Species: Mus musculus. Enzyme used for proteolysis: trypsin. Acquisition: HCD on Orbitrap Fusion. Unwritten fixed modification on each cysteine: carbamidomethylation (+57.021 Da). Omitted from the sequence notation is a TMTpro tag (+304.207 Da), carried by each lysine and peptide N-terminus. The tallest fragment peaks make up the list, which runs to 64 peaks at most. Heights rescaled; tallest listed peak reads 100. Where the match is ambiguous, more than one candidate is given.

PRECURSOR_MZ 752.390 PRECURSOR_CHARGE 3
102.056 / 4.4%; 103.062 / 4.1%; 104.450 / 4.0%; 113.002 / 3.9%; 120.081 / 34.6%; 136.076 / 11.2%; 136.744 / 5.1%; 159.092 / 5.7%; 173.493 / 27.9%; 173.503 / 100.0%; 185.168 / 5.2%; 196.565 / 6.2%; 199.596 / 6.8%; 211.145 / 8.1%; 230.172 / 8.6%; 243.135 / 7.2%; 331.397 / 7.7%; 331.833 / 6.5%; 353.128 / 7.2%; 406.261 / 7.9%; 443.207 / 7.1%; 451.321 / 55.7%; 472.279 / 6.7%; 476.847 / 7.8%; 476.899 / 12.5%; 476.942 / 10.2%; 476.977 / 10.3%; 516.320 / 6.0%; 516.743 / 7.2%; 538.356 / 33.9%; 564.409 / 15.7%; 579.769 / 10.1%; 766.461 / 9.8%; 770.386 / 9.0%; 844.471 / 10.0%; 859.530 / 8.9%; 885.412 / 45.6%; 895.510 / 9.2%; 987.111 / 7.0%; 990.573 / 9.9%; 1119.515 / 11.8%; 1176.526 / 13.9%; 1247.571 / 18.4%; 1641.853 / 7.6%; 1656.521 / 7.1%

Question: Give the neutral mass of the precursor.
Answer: 2254.148 Da, from (m/z − 1.00728) × 3.

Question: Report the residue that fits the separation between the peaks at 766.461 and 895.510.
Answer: A gap of 129.049 fits glutamate (E), residue mass 129.043.

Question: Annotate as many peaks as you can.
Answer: 102.06 (E immonium), 120.08 (F immonium), 243.14 (int. LE), 406.26 (b1), 451.32 (y1), 538.36 (y2), 766.46 (y4), 770.39 (b4), 885.41 (b5), 895.51 (y5), 990.57 (y6-H2O), 1119.52 (b7), 1176.53 (b8), 1247.57 (b9)

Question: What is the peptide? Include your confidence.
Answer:
  TCGFDFSGALEDISK [99%]

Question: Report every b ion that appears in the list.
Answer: b1, b4, b5, b7, b8 and b9.

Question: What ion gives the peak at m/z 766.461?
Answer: m/z 766.461: y4, the last 4 residues (DISK), charge 1+.